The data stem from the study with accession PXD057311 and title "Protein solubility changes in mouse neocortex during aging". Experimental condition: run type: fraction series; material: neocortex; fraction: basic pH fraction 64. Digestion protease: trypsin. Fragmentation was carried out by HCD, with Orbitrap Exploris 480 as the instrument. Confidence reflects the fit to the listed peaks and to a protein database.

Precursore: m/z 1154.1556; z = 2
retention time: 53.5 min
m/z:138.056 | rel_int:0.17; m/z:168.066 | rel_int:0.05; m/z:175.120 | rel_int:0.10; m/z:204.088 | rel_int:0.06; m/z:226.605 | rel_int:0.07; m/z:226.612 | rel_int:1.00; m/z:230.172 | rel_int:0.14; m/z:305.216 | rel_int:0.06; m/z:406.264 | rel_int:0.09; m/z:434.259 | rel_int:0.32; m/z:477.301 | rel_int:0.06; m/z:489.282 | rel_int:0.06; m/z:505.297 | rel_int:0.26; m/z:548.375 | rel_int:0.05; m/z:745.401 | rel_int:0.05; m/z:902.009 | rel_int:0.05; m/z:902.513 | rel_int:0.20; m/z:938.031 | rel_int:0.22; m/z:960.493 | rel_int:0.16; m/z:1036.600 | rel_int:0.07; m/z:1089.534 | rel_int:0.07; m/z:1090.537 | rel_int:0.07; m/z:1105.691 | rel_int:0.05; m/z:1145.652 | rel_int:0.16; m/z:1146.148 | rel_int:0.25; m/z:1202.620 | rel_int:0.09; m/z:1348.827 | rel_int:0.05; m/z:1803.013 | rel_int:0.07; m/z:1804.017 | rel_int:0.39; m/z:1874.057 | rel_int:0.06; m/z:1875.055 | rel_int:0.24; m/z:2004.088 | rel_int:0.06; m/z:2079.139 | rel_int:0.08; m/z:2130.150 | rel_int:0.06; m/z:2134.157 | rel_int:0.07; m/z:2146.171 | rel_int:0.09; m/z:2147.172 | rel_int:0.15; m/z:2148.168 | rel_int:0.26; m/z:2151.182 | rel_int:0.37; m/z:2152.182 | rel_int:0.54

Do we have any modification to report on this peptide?
Yes; a TMTpro tag on the N-terminus and a TMTpro tag on K5.

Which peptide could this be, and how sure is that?
[TMTpro]-EAPAK[TMTpro]LESQAGQQVSR 99%

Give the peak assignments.
175.120,y1
305.216,intact tag
406.264,a1
434.259,b1
477.301,a2
489.282,y4
505.297,b2
745.401,y7
902.009,y14++
960.493,y9
1089.534,y10
1090.537,y10 isotope
1105.691,b5
1145.652,precursor-NH3++
1146.148,precursor-NH3++ isotope
1202.620,y11
1803.013,y14
1874.057,y15

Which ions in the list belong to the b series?
b1, b2 and b5.

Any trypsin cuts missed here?
Number missed: 1, directly after K5.

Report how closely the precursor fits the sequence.
+5.5 ppm, based on a calculated m/z of 1154.1493.